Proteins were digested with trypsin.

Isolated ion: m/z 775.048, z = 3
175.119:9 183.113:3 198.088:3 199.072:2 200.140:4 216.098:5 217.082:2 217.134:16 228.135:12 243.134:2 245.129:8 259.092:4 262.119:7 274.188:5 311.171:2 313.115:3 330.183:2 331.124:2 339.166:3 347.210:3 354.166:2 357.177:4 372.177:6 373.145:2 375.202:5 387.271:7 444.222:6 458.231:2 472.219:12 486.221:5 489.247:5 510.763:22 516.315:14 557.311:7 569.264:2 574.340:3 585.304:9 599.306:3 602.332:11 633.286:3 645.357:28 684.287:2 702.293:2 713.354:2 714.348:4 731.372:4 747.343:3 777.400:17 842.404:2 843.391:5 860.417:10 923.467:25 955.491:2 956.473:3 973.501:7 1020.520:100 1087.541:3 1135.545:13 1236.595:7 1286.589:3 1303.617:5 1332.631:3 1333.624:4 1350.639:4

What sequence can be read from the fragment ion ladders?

The precursor at m/z 775.048 with charge 3+ has a neutral mass of 2322.122 Da.

Series: y; read from: C-terminus; start: water plus a proton (19.018):
y1 175.119: +156.101 = R
y2 274.188: +99.069 = V
y3 387.271: +113.083 = L/I
y4 516.315: +129.044 = E
y5 645.357: +129.042 = E
y7 923.467: +278.110 = tentatively D + Y, or F + M, order unknown
y8 1020.520: +97.053 = P
y9 1135.545: +115.025 = D
y10 1236.595: +101.050 = T
y11 1350.639: +114.044 = N
What is left from the last y ion to MH+: 972.49 = a gap (residues unknown)

Series: b; read from: N-terminus; start: a proton (1.007):
b(n) 228.135: +227.128 = tentatively A + R, or L/I + N, or Q + V, order unknown
b(n) 375.202: +147.067 = F
b(n) 489.247: +114.045 = N
b(n) 602.332: +113.085 = L/I
b(n) 731.372: +129.040 = E
b(n) 860.417: +129.045 = E
b(n) 973.501: +113.084 = L/I
b(n) 1087.541: +114.040 = N
b(n) 1303.617: +216.076 = tentatively D + T, or E + S, order unknown

Reading, N- to C-terminus: [gap 227.128]FNLEELNTDP[gap 278.110]EELVR (unresolved stretches are given as masses). Mass does not tell L from I, so L stands for either.

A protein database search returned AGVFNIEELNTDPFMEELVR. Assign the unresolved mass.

AGV weighs 227.127, for the gap of 227.128.
FM weighs 278.109, for the gap of 278.110.
Total: 2322.120 Da calculated, 2322.122 Da from the precursor.

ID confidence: 0.99
Annotation: y1 175.12 | y2 274.19 | y3 387.27 | y4 516.32 | y5 645.36 | y7 923.47 | y8 1020.52 | y8(2+) 510.76 | y9 1135.55 | y10 1236.60 | y11 1350.64 | b3 228.14 | b4 375.20 | b5 489.25 | b6 602.33 | b7 731.37 | b8 860.42 | b9 973.50 | b10 1087.54 | b12 1303.62 | y11-H2O 1332.63 | b5-NH3 472.22 | b6-NH3 585.30 | b7-NH3 714.35 | b8-H2O 842.40 | b8-NH3 843.39 | b9-H2O 955.49 | b9-NH3 956.47 | b12-NH3 1286.59 | a3 200.14 | a4 347.21 | int NT-H2O 198.09 | int TD-H2O 199.07 | int NT 216.10 | int TD 217.08 | int PF-CO 217.13 | int IE 243.13 | int PF 245.13 | int EE 259.09 | int FN 262.12 | int NTD-H2O 313.12 | int NTD 331.12 | int NIE-H2O 339.17 | int IEE-H2O 354.17 | int NIE 357.18 | int IEE 372.18 | int NIEE 486.22 | int PFMEEL 747.34 | y11-H2O iso1 1333.62